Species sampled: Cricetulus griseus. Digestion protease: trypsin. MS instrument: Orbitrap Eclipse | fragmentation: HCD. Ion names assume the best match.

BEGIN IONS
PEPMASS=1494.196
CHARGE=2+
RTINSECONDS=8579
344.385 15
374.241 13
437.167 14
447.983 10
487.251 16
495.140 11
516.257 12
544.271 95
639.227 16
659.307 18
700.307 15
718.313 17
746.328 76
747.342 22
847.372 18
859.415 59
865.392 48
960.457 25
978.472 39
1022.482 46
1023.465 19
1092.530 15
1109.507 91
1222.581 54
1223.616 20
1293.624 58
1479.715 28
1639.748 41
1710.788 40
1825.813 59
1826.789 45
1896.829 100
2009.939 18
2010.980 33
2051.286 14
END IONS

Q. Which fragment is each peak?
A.
m/z 487.251: y4
m/z 544.271: y5 +G
m/z 659.307: y6 +D
m/z 746.328: y7 +S
m/z 859.415: y8 +L
m/z 1022.482: y9 +Y
m/z 1109.507: y10 +S
m/z 1222.581: y11 +L
m/z 1293.624: y12 +A
m/z 1479.715: y13 +W
m/z 1639.748: y14 +C[Carbamidomethyl]
m/z 1710.788: y15 +A
m/z 1825.813: y16 +D
m/z 1896.829: y17 +A
m/z 2009.939: y18 +L
m/z 374.241: b3 +LLF
m/z 865.392: b8
m/z 978.472: b9 +L
m/z 847.372: b8-18
m/z 960.457: b9-18
m/z 437.167: internal-FSSD

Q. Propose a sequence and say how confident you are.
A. LLFSSDSDLLADAC[Carbamidomethyl]WALSYLSDGPNEK (0.99)